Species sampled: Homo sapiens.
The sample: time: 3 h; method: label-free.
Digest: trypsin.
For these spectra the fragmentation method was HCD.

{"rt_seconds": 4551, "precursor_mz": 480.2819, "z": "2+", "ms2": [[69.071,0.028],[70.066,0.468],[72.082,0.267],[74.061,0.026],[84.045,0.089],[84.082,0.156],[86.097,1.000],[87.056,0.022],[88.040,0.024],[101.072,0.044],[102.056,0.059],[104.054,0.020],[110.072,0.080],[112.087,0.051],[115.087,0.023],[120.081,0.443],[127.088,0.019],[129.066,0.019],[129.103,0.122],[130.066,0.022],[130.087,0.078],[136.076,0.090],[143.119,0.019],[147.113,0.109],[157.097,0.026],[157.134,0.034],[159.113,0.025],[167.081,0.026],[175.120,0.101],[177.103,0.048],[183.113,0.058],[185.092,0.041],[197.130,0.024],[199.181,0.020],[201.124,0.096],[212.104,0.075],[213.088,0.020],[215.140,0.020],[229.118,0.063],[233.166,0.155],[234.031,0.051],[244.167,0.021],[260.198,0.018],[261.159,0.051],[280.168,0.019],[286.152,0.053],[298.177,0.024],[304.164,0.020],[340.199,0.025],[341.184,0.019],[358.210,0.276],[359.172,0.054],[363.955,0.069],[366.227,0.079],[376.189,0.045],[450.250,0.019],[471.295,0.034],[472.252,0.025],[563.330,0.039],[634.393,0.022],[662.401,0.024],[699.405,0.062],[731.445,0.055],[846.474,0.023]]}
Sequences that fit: {"IFDLLPNK": "very strong, 99%"}
Elemental formula: C46H74N10O12 | Theoretical neutral mass: 958.5488 Da | Bonds covered: 7 of 7 | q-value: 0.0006 | Species: Homo sapiens
Assigned peaks:
70.066 imm(P)
84.082 imm(K-NH3)
86.097 imm(L/I)
87.056 imm(N)
88.040 imm(D)
120.081 imm(F)
129.103 y(1)-H2O
130.087 y(1)-NH3
147.113 y(1)
201.124 int. DL-CO
212.104 int. PN
229.118 int. DL
233.166 a(2)
261.159 b(2)
340.199 y(3)-H2O
341.184 y(3)-NH3
358.210 y(3)
376.189 b(3)
471.295 y(4)
699.405 b(6)
846.474 y(7)